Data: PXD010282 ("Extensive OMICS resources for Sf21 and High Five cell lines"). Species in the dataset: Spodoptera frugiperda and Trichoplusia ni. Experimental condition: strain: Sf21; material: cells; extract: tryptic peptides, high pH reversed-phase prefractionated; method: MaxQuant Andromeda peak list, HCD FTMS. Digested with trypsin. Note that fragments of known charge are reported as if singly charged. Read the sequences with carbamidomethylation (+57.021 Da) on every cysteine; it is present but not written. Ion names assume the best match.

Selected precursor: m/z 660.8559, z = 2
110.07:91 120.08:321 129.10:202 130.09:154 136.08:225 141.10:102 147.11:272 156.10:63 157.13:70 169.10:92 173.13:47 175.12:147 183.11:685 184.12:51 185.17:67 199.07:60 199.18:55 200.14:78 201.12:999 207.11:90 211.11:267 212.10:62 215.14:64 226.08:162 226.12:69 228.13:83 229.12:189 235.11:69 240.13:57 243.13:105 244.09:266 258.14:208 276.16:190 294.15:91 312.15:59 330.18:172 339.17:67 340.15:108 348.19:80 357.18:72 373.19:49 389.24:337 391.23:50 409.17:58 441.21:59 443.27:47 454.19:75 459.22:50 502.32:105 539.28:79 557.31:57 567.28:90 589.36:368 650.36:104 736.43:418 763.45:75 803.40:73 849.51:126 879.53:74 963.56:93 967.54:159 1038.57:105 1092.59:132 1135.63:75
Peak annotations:
120.08	Imm-F
129.10	y1-18
130.09	y1-17
147.11	y1
200.14	NL-28 internal
201.12	a2
207.11	FS-28 internal
211.11	b2-18
215.14	LE-28 internal
226.08	EN-18 internal
228.13	NL internal
229.12	b2
235.11	FS internal
243.13	LE internal
244.09	EN internal
258.14	y2-18
276.16	y2
330.18	LFS-18 internal
339.17	ENL-18 internal
340.15	b3-18
348.19	LFS internal
357.18	ENL internal
389.24	y3
454.19	b4-18
502.32	y4
567.28	b5-18
589.36	y5
736.43	y6
849.51	y7
963.56	y8
1092.59	y9
Proposed peptide: EVENLFSILEK [confident]
Mods: none | Chemical formula: C60H97N13O20 | Share of listed intensity explained: 65% | Backbone bonds with an ion: 9 of 10 | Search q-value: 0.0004 | Measured neutral mass: 1319.697 Da